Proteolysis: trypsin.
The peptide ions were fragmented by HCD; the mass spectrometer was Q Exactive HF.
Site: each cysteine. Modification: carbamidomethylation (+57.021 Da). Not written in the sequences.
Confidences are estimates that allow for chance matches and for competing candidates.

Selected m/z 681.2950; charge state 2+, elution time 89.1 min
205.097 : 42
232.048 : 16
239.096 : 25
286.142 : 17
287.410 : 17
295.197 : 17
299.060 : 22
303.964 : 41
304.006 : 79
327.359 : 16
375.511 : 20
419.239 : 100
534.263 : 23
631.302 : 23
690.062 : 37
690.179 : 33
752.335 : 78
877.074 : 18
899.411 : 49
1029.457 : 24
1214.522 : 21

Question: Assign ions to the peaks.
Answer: y3 +PFR 419.24; y4 +D 534.26; y6 +SM 752.34; y7 +F 899.41; y10 +GEE 1214.52; b2 +FG 205.10

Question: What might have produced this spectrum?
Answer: FGEEFSMDPFR
Probability correct: 99%
Other possibilities: -

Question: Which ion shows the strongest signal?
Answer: The ion y3 accounts for m/z 419.239: the last 3 residues (PFR), charge 1+.

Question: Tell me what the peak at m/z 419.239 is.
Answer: Identity of m/z 419.239: y3 - the last 3 residues (PFR), charge 1+.